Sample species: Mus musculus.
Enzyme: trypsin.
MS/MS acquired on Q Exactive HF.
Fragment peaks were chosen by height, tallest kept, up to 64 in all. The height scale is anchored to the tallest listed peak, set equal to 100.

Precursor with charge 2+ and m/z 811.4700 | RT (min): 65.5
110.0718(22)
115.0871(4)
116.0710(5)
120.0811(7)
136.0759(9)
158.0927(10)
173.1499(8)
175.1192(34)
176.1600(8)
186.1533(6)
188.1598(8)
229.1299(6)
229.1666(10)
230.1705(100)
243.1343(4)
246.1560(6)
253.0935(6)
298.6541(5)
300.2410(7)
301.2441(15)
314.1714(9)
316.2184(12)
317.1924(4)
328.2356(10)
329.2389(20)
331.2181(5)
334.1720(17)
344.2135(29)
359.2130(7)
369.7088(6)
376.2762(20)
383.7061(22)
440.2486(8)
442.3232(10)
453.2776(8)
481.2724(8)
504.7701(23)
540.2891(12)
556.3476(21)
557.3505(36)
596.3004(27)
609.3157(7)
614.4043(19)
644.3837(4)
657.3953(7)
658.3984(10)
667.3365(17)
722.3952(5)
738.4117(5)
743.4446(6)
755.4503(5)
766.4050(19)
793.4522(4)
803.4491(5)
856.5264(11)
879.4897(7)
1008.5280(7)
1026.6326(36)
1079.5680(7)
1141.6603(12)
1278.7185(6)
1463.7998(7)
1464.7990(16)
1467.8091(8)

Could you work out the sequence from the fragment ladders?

The neutral mass calculated from the precursor m/z 811.4700 and charge 2+ is 1620.925 Da.

The y ladder begins at 19.018 (water plus a proton) and is read from the C-terminus:
y1 175.1192: +156.1014 = R
y2 246.1560: +71.0368 = A
y3 317.1924: +71.0364 = A
y 614.4043: +297.2119 = residues left unassigned
y 743.4446: +129.0403 = E
y 856.5264: +113.0818 = L/I
y 1026.6326: +170.1062 = possibly A + V, or G + L/I
y 1141.6603: +115.0277 = D
y 1278.7185: +137.0582 = H
Delta (MH+ - last y): 343.21 = N with the terminal +229.16

b ions, from the N-terminus, starting at a proton (1.007):
b1 344.2135: +343.2062 = N with the terminal +229.16
b2 481.2724: +137.0589 = H
b3 596.3004: +115.0280 = D
b4 667.3365: +71.0361 = A
b5 766.4050: +99.0685 = V
b6 879.4897: +113.0847 = L/I
b7 1008.5280: +129.0383 = E
b8 1079.5680: +71.0400 = A

Across the two ladders, b 1079.5680 to the complement of y 317.1924: 226.18 = tentatively L/I + L/I

Partial sequence: [TMT6plex]-NHDAVLEA[226.18 Da]AAR. Mass does not tell L from I, so L stands for either.

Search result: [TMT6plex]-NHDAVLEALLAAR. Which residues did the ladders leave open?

The gap of 226.18 is LL, calculated 226.168.
Total: 1620.915 Da calculated, 1620.925 Da from the precursor.

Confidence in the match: high
What each peak is: 175.1192 is y1 +R; 246.1560 is y2 +A; 317.1924 is y3 +A; 614.4043 is y6 +ALL; 743.4446 is y7 +E; 856.5264 is y8 +L; 1026.6326 is y10 +AV; 1141.6603 is y11 +D; 1278.7185 is y12 +H; 344.2135 is b1 +[TMT6plex]-N; 481.2724 is b2 +H; 596.3004 is b3 +D; 667.3365 is b4 +A; 766.4050 is b5 +V; 879.4897 is b6 +L; 440.2486 is b6^2+; 1008.5280 is b7 +E; 504.7701 is b7^2+; 1079.5680 is b8 +A; 540.2891 is b8^2+; 158.0927 is y1-NH3; 229.1299 is y2-NH3; 316.2184 is a1; 453.2776 is a2; 738.4117 is a5; 243.1343 is int LE; 253.0935 is int HD; 314.1714 is int LEA; 110.0718 is immonium H; 230.1705 is intact tag